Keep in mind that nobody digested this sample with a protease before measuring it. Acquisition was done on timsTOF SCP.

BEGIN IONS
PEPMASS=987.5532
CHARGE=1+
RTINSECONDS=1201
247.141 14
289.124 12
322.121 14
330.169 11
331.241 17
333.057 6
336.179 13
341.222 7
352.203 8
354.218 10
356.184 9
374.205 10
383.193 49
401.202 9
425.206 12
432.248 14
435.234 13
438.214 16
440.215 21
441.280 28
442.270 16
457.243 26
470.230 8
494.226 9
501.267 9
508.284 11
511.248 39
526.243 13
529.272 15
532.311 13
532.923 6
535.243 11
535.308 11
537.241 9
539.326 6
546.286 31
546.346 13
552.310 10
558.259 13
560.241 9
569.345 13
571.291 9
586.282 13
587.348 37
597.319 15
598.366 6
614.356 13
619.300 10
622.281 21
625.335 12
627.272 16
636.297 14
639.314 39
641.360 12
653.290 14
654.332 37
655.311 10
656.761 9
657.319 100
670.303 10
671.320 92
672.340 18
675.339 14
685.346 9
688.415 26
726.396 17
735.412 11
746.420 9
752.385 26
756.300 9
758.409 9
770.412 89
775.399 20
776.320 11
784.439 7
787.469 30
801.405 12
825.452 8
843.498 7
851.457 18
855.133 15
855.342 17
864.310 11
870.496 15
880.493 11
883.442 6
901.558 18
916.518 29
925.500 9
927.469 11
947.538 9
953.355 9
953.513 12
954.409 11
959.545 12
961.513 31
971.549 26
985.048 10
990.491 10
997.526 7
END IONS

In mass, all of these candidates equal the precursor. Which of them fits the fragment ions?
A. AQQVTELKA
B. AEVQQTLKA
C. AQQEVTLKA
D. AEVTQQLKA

Choose D, AEVTQQLKA.

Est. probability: 99%
Fragment annotation: 330.169 = EVT internal; 331.241 = y3; 383.193 = b4-H2O; 401.202 = b4; 441.280 = y4-H2O; 442.270 = y4-NH3; 457.243 = VTQQ internal; 501.267 = a5; 511.248 = b5-H2O; 529.272 = b5; 587.348 = y5; 639.314 = b6-H2O; 657.319 = b6; 688.415 = y6; 752.385 = b7-H2O; 770.412 = b7; 787.469 = y7; 880.493 = b8-H2O; 916.518 = y8